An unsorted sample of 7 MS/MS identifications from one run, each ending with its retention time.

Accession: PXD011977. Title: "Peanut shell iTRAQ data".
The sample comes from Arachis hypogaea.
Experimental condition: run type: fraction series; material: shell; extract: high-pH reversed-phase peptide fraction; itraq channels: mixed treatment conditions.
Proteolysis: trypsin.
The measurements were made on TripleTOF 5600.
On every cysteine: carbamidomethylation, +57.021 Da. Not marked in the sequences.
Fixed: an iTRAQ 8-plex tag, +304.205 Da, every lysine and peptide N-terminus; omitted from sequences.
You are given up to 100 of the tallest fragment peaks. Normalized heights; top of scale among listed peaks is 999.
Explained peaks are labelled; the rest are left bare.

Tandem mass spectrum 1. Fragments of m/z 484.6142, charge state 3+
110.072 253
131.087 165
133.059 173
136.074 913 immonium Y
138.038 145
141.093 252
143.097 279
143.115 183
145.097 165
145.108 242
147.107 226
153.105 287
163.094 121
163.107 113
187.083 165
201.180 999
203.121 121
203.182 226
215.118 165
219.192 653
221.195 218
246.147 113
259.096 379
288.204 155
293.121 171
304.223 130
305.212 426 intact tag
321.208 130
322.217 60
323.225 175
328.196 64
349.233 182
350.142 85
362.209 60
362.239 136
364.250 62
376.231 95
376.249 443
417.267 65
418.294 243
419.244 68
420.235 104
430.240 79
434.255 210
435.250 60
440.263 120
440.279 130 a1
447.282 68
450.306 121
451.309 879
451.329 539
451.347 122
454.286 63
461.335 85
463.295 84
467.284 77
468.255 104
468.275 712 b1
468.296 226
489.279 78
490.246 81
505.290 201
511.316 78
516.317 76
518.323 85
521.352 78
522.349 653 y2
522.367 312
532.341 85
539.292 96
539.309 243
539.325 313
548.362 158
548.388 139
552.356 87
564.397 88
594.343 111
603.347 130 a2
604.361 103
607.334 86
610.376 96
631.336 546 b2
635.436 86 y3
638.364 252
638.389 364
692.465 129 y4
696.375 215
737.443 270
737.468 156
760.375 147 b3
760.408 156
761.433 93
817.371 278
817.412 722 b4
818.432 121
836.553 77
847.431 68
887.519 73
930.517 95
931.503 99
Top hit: YYEGLAK (strong, 95%)
Retention time: 15.2 min

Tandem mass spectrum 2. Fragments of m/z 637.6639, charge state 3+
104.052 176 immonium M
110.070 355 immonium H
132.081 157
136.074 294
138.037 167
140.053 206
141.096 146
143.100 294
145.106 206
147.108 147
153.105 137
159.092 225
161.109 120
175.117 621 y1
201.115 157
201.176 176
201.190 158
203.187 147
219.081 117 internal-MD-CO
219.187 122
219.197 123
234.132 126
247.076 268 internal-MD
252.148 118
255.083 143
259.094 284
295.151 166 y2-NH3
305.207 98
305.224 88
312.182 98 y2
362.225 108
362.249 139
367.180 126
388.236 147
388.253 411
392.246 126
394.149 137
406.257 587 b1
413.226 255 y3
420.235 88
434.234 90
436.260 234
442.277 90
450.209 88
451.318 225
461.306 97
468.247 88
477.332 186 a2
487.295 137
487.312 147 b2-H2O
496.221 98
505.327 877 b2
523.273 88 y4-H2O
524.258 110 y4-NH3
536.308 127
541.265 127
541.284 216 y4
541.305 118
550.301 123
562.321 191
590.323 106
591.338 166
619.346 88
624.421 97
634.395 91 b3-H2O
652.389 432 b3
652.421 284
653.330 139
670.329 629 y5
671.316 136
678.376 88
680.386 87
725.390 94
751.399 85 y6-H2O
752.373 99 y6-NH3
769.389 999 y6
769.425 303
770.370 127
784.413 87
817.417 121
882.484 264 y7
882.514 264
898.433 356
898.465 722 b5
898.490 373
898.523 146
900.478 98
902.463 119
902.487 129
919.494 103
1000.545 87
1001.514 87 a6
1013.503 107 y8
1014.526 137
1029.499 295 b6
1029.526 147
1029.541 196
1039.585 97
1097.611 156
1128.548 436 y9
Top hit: TVFMDMLVEQTHR (very strong, 99%)
Retention time: 45.9 min

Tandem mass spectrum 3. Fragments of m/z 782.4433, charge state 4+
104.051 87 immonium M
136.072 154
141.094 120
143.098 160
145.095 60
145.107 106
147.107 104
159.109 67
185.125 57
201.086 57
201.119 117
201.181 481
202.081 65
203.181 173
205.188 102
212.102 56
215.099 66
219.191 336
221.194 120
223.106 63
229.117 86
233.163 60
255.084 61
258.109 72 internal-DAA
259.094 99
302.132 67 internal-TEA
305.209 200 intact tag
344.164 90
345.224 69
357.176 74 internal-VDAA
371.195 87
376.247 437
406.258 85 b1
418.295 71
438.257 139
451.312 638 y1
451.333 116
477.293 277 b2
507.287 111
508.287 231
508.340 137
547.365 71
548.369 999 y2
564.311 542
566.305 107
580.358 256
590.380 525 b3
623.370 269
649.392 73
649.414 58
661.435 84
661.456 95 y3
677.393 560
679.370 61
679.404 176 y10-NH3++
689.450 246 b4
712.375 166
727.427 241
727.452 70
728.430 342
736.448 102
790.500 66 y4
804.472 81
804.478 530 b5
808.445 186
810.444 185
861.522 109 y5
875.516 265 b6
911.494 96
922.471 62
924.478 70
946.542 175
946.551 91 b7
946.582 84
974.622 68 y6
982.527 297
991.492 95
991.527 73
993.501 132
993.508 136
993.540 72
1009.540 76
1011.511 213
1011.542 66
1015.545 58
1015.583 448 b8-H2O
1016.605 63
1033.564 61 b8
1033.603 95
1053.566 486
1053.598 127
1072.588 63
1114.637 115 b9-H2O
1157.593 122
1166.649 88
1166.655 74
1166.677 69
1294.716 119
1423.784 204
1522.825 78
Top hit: TALVDAASVSSLMTTTEAVIAELPK (very strong, 99%)
Retention time: 62.5 min

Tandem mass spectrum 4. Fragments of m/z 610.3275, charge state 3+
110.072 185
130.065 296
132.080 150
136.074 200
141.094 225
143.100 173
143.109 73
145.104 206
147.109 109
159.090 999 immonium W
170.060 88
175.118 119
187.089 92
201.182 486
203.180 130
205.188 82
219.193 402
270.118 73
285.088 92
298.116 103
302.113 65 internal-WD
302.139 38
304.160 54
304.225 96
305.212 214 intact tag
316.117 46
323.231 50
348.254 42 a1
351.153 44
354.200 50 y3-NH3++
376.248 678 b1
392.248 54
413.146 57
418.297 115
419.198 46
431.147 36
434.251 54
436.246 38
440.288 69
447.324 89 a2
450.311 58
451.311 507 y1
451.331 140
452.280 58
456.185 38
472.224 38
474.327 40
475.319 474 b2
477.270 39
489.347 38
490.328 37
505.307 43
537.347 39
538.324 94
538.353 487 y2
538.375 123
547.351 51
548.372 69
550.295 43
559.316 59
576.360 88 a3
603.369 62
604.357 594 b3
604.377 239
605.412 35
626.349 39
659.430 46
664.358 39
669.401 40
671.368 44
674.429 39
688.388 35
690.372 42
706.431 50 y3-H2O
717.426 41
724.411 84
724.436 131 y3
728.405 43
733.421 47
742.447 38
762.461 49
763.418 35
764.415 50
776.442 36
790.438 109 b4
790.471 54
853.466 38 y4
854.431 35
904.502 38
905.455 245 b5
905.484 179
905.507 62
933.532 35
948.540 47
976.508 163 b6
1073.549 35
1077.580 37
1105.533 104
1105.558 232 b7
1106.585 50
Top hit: AVEWDAEWSK (very strong, 99%)
Retention time: 29.5 min

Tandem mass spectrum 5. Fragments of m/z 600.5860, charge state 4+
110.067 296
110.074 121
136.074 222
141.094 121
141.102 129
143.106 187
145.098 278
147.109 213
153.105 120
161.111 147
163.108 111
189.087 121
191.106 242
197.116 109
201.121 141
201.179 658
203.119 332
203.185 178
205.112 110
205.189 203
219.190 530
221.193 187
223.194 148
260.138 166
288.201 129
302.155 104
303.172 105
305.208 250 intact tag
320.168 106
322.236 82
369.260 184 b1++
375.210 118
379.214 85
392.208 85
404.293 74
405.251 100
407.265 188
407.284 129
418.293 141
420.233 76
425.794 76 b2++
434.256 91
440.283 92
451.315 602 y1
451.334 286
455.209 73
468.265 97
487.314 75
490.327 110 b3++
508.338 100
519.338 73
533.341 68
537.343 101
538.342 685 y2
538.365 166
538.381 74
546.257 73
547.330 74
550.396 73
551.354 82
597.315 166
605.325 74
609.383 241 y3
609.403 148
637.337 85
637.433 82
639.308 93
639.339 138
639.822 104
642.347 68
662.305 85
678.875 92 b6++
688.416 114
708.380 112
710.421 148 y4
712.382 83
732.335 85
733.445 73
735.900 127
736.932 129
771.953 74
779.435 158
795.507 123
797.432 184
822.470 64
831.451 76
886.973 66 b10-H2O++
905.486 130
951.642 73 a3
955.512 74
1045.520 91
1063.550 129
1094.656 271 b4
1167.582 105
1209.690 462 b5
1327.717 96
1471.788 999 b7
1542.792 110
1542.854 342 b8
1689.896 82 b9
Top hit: KLEDDFDAFTASK (very strong, 99%)
Retention time: 32.9 min

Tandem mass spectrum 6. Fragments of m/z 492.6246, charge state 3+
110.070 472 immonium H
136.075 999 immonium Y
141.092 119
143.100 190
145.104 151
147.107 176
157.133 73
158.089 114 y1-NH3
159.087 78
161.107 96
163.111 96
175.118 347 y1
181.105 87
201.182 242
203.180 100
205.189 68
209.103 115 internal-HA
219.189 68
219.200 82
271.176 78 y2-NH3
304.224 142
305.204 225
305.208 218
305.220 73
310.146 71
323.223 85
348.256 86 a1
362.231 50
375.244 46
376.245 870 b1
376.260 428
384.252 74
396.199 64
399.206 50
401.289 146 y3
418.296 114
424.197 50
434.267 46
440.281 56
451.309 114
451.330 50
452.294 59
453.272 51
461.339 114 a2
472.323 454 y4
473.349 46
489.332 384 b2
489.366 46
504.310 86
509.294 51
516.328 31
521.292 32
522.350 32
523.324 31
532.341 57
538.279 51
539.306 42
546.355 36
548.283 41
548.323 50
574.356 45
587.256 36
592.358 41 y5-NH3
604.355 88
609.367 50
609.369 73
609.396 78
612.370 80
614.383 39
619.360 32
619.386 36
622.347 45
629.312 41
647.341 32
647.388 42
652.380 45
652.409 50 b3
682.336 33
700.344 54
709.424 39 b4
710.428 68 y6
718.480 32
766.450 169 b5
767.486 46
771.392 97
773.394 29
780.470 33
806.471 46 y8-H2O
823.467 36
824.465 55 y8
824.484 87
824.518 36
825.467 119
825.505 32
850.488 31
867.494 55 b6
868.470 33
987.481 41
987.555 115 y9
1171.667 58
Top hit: ALYGGTHALLR (very strong, 99%)
Retention time: 18.3 min

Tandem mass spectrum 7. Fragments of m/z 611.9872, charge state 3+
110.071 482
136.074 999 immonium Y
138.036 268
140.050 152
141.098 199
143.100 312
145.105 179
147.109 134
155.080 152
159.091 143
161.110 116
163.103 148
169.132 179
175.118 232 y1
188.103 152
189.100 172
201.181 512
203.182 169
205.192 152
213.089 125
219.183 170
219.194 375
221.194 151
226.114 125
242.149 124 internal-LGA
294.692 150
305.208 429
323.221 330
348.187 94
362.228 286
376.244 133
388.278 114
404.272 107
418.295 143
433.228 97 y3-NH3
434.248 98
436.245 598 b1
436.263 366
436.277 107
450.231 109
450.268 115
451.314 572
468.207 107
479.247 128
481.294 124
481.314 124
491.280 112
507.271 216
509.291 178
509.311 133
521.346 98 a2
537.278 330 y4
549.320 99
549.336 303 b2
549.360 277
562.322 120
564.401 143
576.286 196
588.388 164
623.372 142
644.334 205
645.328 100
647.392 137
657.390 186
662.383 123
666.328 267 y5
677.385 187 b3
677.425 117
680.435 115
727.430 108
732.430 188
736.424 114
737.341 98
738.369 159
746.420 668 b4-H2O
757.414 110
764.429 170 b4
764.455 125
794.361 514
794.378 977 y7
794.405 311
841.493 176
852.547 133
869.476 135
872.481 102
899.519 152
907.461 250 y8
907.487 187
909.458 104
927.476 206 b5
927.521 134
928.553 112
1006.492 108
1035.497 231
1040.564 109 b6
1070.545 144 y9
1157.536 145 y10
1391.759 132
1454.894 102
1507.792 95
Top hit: MLQSYLGAESFQR (very strong, 99%)
Retention time: 37.8 min